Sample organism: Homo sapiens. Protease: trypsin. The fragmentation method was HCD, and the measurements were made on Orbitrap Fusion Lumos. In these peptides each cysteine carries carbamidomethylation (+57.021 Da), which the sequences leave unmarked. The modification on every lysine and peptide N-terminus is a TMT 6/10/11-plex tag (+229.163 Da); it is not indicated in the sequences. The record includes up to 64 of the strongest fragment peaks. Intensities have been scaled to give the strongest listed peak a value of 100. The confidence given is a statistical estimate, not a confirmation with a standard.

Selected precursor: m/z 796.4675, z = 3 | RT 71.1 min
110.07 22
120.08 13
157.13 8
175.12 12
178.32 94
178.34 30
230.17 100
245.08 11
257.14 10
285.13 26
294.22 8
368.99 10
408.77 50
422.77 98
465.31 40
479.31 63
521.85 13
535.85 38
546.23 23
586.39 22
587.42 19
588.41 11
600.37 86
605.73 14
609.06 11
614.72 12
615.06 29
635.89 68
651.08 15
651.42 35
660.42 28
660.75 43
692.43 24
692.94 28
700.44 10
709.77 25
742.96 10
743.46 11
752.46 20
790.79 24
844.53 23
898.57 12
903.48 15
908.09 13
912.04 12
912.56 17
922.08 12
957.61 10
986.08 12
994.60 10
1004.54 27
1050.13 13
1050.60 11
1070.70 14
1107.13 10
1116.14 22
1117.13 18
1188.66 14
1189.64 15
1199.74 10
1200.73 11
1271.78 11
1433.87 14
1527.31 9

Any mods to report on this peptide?
Modifications to report: none.

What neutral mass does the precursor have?
2386.381 Da, found by subtracting 1.00728 from the m/z and multiplying the difference by 3.

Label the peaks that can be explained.
110.07 -> imm. H; 120.08 -> imm. F; 230.17 -> cleaved tag; 245.08 -> y2-NH3; 257.14 -> int(HF-CO); 285.13 -> int(HF); 294.22 -> b1++; 422.77 -> b3++; 479.31 -> b4++; 535.85 -> b5++; 546.23 -> y4; 600.37 -> b6++; 635.89 -> b7++; 692.43 -> b8++; 692.94 -> b8++ isotope; 742.96 -> b9++; 743.46 -> b9++ isotope; 790.79 -> parent-NH3+++; 844.53 -> b3; 903.48 -> y5; 957.61 -> b4; 1004.54 -> y6; 1070.70 -> b5; 1188.66 -> y8; 1199.74 -> b6; 1200.73 -> b6 isotope

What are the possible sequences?
KQELLEALTKHFQD
Conf.: firm

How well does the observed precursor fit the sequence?
The calculated m/z comes out at 796.4682, for an error of -0.9 ppm.

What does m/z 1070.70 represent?
The ion at m/z 1070.70 is b5, corresponding to the first 5 residues (KQELL), charge 1+.